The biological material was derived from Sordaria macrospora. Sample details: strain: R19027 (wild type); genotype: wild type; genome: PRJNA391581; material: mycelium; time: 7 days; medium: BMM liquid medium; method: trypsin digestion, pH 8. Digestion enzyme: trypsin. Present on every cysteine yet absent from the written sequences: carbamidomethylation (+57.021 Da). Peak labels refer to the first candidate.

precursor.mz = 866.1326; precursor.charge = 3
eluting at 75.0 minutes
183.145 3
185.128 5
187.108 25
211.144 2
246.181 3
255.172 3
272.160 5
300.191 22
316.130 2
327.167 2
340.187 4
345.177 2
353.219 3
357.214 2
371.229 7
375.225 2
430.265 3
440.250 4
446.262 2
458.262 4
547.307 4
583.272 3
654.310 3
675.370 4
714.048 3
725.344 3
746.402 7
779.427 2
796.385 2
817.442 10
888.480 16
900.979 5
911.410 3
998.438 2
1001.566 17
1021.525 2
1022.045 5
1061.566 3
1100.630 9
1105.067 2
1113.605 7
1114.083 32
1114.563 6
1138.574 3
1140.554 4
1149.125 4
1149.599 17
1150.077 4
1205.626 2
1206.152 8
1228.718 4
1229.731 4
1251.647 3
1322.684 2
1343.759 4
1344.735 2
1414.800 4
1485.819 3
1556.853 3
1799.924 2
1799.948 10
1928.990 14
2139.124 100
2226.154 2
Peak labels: 246.18 y2 +VK; 375.23 y3 +E; 446.26 y4 +A; 547.31 y5 +T; 675.37 y6 +Q; 746.40 y7 +A; 817.44 y8 +A; 888.48 y9 +A; 1001.57 y10 +L; 1100.63 y11 +V; 1228.72 y12 +K; 1343.76 y13 +D; 1414.80 y14 +A; 1485.82 y15 +A; 1556.85 y16 +A; 1799.95 y19 +GGE; 1928.99 y20 +E; 1021.53 y21^2+ +L; 2139.12 y22 +P; 2226.15 y23 +S; 1205.63 y25^2+ +LA; 187.11 b2 +SV; 300.19 b3 +L; 371.23 b4 +A; 458.26 b5 +S; 357.21 y3-18; 1061.57 y22-17^2+; 1105.07 y23-17^2+; 353.22 b4-18; 440.25 b5-18; 779.43 b8-18; 430.27 a5; 185.13 internal LA; 211.14 internal PL; 272.16 internal LAS; 340.19 internal PLE; 583.27 internal PLEGGE; 1229.73 y12 iso1
Candidate: SVLASPLEGGEAAADKVLAAAQTAEVK (secure)
Modifications: none; Monoisotopic mass: 2595.3756 Da; Error: +0.2 ppm; Share of listed intensity explained: 71%; Bond coverage: 22 of 26; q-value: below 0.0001; From protein: Glutathione S-transferase kappa (SMACR_02362, A0A8S8ZX86); Observed mass: 2595.376 Da